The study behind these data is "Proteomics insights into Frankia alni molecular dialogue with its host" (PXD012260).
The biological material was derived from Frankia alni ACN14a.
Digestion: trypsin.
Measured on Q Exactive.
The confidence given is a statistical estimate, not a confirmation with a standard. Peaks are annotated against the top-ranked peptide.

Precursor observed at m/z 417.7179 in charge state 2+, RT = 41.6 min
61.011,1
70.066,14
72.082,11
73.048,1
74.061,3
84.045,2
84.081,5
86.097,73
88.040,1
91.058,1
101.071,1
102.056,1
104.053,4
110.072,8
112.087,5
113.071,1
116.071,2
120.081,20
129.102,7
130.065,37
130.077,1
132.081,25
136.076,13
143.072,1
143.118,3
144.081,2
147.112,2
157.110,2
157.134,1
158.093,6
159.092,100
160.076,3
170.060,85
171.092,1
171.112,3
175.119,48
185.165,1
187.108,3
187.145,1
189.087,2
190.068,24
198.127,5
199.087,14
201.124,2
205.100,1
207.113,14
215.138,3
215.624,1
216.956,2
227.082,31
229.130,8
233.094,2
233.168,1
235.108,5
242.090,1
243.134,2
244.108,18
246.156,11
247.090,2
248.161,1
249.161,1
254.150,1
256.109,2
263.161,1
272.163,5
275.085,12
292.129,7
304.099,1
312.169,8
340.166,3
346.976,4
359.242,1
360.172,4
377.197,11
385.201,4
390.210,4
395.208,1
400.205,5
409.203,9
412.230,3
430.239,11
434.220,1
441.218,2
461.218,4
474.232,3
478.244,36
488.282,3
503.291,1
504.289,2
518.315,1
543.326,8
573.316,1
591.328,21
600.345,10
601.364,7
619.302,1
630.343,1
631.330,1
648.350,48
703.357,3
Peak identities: imm. T at 74.061 | imm. L/I at 86.097 | imm. M at 104.053 | imm. R-17 at 112.087 | int. GL-28 at 143.118 | y1-18 at 157.110 | y1-17 at 158.093 | imm. W at 159.092 | int. GL at 171.112 | y1 at 175.119 | int. LT-28 at 187.145 | int. TM-28 at 205.100 | int. LT at 215.138 | y2-17 at 229.130 | int. TM at 233.094 | b2 at 244.108 | y2 at 246.156 | y3-17 at 360.172 | y3 at 377.197 | precursor-17^2 at 409.203 | y4-17 at 461.218 | y4 at 478.244 | y5-18 at 573.316 | y5 at 591.328 | y6-18 at 630.343 | y6-17 at 631.330 | y6 at 648.350
Hits:
1. WGLTMAR - near certain
Modifications: none; Chemical formula: C37H59N11O9S; Mass error: -0.7 ppm; Intensity explained: 47%; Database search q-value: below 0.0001; Protein match: Ferredoxin--NADP reductase (FRAAL1022, Q0RRX8); Precursor neutral mass: 833.421 Da; Order not shown by the fragments: none